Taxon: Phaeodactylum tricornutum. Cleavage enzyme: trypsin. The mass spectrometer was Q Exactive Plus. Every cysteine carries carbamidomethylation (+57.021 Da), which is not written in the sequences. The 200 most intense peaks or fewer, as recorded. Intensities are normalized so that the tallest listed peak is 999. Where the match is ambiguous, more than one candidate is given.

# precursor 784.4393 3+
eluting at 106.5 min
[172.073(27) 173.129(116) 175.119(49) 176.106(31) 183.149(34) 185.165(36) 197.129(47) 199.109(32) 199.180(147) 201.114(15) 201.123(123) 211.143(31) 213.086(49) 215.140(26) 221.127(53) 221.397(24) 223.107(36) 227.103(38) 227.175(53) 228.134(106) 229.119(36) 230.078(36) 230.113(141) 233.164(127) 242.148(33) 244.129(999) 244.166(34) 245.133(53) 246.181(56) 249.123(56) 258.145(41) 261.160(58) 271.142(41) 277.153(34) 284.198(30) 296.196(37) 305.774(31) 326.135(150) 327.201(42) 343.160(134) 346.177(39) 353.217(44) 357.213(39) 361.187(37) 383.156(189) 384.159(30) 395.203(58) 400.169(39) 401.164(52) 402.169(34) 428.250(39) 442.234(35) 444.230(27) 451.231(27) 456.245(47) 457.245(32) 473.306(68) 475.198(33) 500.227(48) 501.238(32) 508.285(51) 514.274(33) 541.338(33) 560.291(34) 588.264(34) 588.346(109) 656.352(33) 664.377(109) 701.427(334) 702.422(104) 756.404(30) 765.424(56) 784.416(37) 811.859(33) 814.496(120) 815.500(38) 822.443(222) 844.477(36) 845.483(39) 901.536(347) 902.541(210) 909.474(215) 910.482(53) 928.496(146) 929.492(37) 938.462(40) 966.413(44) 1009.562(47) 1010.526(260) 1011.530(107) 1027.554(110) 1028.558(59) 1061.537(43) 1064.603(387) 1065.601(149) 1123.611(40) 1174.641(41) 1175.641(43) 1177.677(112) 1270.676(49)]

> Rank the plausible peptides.
LIGCSIGIGGVFLYSIIDNLVK
Confidence in the match: secure, 99%

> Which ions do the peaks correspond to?
ion	m/z
y(2) +VK	246.181
y(4) +NL	473.306
y(5) +D	588.346
y(6) +I	701.427
y(7) +I	814.496
y(8) +S	901.536
y(9) +Y	1064.603
y(10) +L	1177.677
b(2) +LI	227.175
b(3) +G	284.198
b(4) +C	444.230
b(10)	928.496
b(11) +V	1027.554
b(12) +F	1174.641
y(16)-H2O²⁺	845.483
b(11)-H2O	1009.562
a(2)	199.180
internal-GIG	228.134
internal-SIG	258.145
internal-NLV	327.201
internal-IDN	343.160
internal-GGVF	361.187
internal-DNLV	442.234
internal-IIDN	456.245
y(7) iso1	815.500
y(8) iso1	902.541
b(10) iso1	929.492
b(11) iso1	1028.558
y(9) iso1	1065.601
b(12) iso1	1175.641

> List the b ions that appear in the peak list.
b2, b3, b4, b10, b11 and b12.

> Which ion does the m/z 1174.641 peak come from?
For m/z 1174.641, the assignment is b(12): the first 12 residues (LIGCSIGIGGVF), charge 1+.

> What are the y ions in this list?
y2, y4, y5, y6, y7, y8, y9 and y10.

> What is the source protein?
Phosphoenolpyruvate/phosphate translocator (Tpt1, Q84XB7), residues 361 to 382.